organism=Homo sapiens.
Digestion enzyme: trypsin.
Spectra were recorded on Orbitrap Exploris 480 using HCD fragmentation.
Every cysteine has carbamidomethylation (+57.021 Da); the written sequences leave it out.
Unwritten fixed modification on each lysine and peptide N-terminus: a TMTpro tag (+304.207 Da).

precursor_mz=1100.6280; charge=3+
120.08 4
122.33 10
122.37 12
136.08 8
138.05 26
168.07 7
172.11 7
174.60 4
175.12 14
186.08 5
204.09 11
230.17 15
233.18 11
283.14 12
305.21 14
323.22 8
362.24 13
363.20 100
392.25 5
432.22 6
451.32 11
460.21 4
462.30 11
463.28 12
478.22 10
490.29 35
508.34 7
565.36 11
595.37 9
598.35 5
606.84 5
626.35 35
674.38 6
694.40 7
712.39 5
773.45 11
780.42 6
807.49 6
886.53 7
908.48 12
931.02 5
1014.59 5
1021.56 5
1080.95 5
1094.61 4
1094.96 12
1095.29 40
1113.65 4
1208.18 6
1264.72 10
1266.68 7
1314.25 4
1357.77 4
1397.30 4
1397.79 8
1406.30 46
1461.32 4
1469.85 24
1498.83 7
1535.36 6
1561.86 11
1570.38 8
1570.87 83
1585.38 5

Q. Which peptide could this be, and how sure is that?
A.
- GQPSVLQVVNLPIVERPVCKDSTR [0.99]

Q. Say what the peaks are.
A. 175.12 -> y1; 305.21 -> intact tag; 362.24 -> b1; 363.20 -> y3; 460.21 -> y4-H2O; 462.30 -> a2; 478.22 -> y4; 490.29 -> b2; 674.38 -> b4; 773.45 -> b5; 886.53 -> b6; 931.02 -> y13++; 1014.59 -> b7; 1094.61 -> precursor-H2O+++; 1094.96 -> precursor-NH3+++; 1095.29 -> precursor-NH3+++ M+1; 1113.65 -> b8; 1266.68 -> y8

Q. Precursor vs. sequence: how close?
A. Expected m/z 1100.6300; deviation -1.8 ppm.